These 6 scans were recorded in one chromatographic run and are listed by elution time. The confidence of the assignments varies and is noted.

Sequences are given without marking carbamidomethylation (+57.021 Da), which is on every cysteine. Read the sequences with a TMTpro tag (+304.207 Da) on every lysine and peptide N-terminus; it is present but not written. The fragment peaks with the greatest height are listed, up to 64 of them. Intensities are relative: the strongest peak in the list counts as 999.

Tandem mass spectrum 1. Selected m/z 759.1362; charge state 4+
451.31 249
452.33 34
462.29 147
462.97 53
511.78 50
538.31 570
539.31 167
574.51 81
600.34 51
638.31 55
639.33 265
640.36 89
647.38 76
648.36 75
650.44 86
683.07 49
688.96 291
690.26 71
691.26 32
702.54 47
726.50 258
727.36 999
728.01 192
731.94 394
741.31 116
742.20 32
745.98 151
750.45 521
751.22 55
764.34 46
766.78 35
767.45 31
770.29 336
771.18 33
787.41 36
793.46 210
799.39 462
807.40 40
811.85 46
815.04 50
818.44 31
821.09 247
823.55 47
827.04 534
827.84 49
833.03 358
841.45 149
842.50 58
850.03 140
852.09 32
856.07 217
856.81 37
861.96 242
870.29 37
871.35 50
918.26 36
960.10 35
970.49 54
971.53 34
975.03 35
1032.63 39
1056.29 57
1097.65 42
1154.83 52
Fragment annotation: 451.31 y1, 538.31 y2, 639.33 y3, 726.50 y4, 841.45 y5, 970.49 y6, 462.29 b3^2, 638.31 b6^2, 975.03 b12^2, 650.44 b12^3, 1032.63 b13^2, 688.96 b13^3, 731.94 b14^3, 770.29 b15^3, 799.39 b16^3, 833.03 b17^3, 861.96 b18^3, 574.51 b5^2 or b10^3, 452.33 y1+i, 539.31 y2+i, 640.36 y3+i, 842.50 y5+i, 971.53 y6+i
Leading candidate: AKDSHQQESTNNDEDSTSK, probability 99%
Monoisotopic mass: 3032.5105 Da
Precursor error: +1.7 ppm
Residues the ladder does not order: A1-D3, S4-Q6, Q7-N12

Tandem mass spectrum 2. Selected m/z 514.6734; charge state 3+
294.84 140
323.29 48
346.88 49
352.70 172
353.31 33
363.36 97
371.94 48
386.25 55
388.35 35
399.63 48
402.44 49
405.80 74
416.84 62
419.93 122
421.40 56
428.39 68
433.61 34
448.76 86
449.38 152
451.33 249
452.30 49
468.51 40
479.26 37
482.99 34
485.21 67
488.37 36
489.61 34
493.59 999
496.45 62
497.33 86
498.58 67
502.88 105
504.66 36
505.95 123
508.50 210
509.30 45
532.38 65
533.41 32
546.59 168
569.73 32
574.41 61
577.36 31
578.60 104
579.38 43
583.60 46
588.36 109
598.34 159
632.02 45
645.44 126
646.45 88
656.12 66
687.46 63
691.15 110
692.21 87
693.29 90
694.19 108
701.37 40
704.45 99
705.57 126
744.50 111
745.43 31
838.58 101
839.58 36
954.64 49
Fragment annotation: 451.33 y1, 588.36 y2, 294.84 y2^2, 701.37 y3, 428.39 y5^2, 574.41 b3, 687.46 b4, 744.50 b5, 954.64 b7, 546.59 b8^2, 452.30 y1+i, 745.43 b5+i
Leading candidate: GLVLGPIHK, probability 80% or anything else, probability 20%

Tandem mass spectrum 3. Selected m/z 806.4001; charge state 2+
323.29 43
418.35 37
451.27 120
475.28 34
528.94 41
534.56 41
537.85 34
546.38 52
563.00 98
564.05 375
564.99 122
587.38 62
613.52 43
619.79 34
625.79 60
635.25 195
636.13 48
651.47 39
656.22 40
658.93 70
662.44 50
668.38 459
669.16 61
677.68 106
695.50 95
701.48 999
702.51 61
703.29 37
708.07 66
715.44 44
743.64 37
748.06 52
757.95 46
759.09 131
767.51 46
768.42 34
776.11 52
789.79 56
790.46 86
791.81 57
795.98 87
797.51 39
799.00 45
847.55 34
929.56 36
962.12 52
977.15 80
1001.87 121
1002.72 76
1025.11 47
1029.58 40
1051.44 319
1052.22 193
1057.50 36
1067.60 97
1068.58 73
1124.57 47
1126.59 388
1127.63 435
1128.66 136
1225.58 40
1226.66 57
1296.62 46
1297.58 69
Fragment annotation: nothing assigned
Leading candidate: no reliable match

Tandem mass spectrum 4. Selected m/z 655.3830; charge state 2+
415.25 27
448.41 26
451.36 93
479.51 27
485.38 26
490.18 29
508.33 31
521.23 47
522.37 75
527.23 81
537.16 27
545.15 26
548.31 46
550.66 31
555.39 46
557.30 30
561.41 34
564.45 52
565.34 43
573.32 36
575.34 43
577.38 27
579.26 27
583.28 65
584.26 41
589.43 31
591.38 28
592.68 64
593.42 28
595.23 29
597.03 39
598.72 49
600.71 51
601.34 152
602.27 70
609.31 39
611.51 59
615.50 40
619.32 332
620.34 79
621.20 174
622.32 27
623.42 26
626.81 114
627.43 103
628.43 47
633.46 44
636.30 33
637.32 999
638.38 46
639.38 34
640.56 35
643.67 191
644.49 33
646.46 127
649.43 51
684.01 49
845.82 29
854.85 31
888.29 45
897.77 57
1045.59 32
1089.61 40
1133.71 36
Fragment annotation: nothing assigned
Leading candidate: none found

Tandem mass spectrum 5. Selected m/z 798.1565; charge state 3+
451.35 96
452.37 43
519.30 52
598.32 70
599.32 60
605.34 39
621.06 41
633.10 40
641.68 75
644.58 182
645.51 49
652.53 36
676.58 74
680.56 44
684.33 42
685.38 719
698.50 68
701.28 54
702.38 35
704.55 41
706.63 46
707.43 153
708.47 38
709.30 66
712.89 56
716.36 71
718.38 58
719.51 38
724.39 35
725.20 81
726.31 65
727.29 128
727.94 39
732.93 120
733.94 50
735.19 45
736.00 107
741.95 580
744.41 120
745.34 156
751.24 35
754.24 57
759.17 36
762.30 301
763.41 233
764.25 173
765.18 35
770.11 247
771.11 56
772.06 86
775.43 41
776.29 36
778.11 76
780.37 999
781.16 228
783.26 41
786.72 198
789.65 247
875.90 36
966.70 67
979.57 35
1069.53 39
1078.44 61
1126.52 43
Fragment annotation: nothing assigned
Leading candidate: unassigned

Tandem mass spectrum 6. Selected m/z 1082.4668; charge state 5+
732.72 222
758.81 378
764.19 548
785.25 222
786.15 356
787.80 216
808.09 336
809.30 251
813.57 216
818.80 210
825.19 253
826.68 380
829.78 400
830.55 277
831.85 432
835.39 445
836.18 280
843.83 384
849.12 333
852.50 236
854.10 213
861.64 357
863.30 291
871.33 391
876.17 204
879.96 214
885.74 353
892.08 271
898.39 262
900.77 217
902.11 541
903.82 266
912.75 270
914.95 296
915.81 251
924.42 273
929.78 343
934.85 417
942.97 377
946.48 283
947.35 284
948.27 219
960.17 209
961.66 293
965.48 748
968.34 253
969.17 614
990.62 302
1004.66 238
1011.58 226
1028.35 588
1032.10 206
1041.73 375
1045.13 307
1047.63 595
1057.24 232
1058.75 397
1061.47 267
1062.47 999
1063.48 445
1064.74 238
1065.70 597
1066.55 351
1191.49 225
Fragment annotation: nothing assigned
Leading candidate: unknown

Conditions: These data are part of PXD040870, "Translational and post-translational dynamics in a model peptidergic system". Organism: Rattus norvegicus. The sample: strain: Sprague Dawley; material: supraoptic nucleus (neuronal cell bodies); group: treatments mixed within TMT plex: control and 48 h water deprivation; fraction: 13. Digestion was done with trypsin. Recorded with CID fragmentation (instrument: Orbitrap Fusion Lumos). The fragment scans are low resolution (about ±0.5 m/z).